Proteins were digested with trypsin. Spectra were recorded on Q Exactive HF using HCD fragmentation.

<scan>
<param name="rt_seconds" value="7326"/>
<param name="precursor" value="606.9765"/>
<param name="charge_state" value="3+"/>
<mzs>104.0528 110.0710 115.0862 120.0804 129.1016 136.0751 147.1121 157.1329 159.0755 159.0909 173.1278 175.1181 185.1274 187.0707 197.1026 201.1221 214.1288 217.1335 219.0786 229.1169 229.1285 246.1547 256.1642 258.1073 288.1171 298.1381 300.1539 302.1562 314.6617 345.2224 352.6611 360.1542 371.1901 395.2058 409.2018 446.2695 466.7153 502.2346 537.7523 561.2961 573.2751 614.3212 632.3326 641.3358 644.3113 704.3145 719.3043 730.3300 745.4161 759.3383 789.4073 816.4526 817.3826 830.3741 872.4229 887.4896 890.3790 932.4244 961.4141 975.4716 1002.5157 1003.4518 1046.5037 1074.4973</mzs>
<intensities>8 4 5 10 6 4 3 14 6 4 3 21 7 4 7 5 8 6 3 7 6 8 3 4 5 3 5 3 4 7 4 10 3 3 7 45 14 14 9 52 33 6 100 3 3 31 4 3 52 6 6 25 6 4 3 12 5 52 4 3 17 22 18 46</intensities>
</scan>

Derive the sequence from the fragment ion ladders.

For precursor m/z 606.9765 and charge 3+: neutral mass 1817.908 Da.

The y-ion series, read from the C-terminus, with a start of 19.018 (water plus a proton):
y1 175.1181: +156.1003 = R
y2 246.1547: +71.0366 = A
y3 345.2224: +99.0677 = V
y4 446.2695: +101.0471 = T
y5 561.2961: +115.0266 = D
y6 632.3326: +71.0365 = A
y7 745.4161: +113.0835 = L/I
y8 816.4526: +71.0365 = A
y9 887.4896: +71.0370 = A
y10 1002.5157: +115.0261 = D
From the last y ion to the whole peptide (MH+): 816.40 = a stretch of undetermined residues

b series (read from the N-terminus; start 1.007, a proton):
b2 214.1288: +213.1215 = a gap that could be G + R, or N + V
b 573.2751: +359.1463 = a stretch of undetermined residues
b 704.3145: +131.0394 = M
b 932.4244: +228.1099 = a gap that could be D + L/I, or E + V, or M + P
b 1003.4518: +71.0274 = A
b 1074.4973: +71.0455 = A

Joining the ladders at b 704.3145 and y 1002.5157: 113.09 = L/I

Partial sequence: [213.1215 Da][359.1463 Da]MLDAALADTVAR. L is written for L/I.

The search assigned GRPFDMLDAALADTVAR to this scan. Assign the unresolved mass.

213.1215: GR, 213.123 by calculation
359.1463: PFD, 359.148 by calculation
Its calculated mass is 1817.909 Da, and the precursor gives 1817.908.

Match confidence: very strong, 99%
Labelled peaks:
175.1181,y1 +R
246.1547,y2 +A
345.2224,y3 +V
446.2695,y4 +T
561.2961,y5 +D
632.3326,y6 +A
745.4161,y7 +L
816.4526,y8 +A
887.4896,y9 +A
1002.5157,y10 +D
214.1288,b2 +GR
573.2751,b5 +PFD
704.3145,b6 +M
352.6611,b6++
409.2018,b7++ +L
932.4244,b8 +D
466.7153,b8++
1003.4518,b9 +A
502.2346,b9++
1074.4973,b10 +A
537.7523,b10++
229.1285,y2-NH3
614.3212,y6-H2O
197.1026,b2-NH3
975.4716,a9
1046.5037,a10
157.1329,internal AL-CO
159.0755,internal DA-CO
173.1278,internal TV-CO
185.1274,internal AL
187.0707,internal DA
201.1221,internal TV
229.1169,internal LD
256.1642,internal AAL
258.1073,internal DAA
288.1171,internal ADT
300.1539,internal LDA
360.1542,internal PFD
371.1901,internal LDAA
719.3043,internal PFDMLD
104.0528,immonium M
120.0804,immonium F